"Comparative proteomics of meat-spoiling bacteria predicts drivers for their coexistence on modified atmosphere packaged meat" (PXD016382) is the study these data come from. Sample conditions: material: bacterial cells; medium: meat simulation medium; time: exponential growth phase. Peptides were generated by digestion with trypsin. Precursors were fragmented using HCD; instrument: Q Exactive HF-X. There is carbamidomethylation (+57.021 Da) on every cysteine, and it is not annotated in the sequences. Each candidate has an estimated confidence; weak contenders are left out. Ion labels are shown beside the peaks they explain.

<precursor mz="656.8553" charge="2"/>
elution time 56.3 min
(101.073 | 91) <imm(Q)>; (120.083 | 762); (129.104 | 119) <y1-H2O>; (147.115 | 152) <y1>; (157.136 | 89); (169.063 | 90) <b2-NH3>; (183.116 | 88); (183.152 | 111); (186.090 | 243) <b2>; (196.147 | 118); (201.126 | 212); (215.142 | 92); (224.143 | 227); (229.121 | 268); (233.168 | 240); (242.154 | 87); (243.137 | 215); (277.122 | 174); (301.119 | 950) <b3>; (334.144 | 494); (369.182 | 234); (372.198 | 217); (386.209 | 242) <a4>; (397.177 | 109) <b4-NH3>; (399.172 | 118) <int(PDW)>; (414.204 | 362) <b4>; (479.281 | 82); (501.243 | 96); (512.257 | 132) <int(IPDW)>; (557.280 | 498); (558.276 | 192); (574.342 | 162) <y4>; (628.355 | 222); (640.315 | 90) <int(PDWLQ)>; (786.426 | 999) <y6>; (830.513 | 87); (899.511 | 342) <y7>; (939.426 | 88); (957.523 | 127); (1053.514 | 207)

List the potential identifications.
1. ANDIIPDWLQK (0.99)

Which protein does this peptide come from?
Putative helicase DnaB chromosome replication initiation and membrane attachment protein (BTBSAS_10210, A0A2X0QC69, Brochothrix thermosphacta), residues 425 to 435 (shared; other genes: 1).

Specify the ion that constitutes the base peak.
m/z 786.426 is due to y6, that is, the last 6 residues (PDWLQK), charge 1+.

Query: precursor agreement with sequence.
The m/z should be 656.8484 in theory, so the error is +10.5 ppm.